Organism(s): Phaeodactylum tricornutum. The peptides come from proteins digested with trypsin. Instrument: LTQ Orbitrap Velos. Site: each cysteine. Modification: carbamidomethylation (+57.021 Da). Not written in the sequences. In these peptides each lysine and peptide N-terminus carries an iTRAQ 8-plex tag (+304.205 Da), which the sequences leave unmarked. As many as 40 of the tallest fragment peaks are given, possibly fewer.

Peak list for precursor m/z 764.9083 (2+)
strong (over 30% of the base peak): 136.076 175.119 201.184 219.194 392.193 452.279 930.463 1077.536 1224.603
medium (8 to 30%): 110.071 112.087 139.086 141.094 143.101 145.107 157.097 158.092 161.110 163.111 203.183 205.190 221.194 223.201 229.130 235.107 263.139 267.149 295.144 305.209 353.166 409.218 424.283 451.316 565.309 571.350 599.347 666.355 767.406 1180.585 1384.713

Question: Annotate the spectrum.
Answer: y1 +R 175.119, y3 +YA 409.218, y5 +GV 565.309, y6 +T 666.355, y7 +T 767.406, y8 +Y 930.463, y9 +F 1077.536, b1 +F 452.279, b2 +F 599.347, y1-NH3 158.092, y2-NH3 229.130, y3-NH3 392.193, a1 424.283, a2 571.350, GV internal 157.097, YA internal 235.107, VY internal 263.139, imm. R-NH3 112.087, imm. Y 136.076, intact tag 305.209

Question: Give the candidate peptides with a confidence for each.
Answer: {"FFYTTGVYAR": "very high, 99%"}

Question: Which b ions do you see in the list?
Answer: b1 and b2.

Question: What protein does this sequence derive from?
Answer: Uncharacterized protein (PTTT1_LOCUS37556, A0A8J9SS97), residues 21 to 30.